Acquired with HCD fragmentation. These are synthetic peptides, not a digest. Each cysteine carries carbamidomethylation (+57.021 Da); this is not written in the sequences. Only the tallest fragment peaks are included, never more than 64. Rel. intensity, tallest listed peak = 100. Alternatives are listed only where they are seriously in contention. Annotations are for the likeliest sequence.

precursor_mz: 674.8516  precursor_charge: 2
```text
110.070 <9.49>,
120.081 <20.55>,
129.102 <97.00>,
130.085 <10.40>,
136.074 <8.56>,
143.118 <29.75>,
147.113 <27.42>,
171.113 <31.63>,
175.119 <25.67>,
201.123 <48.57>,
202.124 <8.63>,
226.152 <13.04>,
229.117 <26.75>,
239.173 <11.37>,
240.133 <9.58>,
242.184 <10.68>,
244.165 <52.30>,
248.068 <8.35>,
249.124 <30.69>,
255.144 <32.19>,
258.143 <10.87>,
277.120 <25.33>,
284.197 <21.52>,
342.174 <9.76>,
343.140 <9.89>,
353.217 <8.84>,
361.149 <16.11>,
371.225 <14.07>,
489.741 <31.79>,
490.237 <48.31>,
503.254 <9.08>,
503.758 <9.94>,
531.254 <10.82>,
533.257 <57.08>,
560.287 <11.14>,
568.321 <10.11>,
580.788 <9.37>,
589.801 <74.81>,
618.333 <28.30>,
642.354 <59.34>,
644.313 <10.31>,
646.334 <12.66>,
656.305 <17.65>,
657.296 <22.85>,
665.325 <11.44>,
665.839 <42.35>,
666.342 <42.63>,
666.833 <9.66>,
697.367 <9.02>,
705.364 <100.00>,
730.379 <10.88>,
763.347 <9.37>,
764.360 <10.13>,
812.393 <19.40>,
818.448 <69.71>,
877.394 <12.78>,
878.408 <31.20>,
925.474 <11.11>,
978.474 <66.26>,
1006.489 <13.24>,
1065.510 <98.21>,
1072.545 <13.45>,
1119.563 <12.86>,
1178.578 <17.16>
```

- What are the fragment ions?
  {"175.119": "y1 +R", "490.237": "y4 +SNN", "618.333": "y5 +K", "705.364": "y6 +S", "818.448": "y7 +L", "978.474": "y8 +C", "489.741": "y8^2", "1065.510": "y9 +S", "533.257": "y9^2", "1178.578": "y10 +L", "589.801": "y10^2", "646.334": "y11^2 +L", "171.113": "b2 +GL", "284.197": "b3 +L", "371.225": "b4 +S", "531.254": "b5 +C", "580.788": "y10-H2O^2", "353.217": "b4-H2O", "143.118": "a2", "665.839": "precursor-H2O^2", "666.342": "precursor-NH3^2", "201.123": "int LS", "248.068": "int SC"}

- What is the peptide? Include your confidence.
  GLLSCLSKSNNR (confidence 0.99)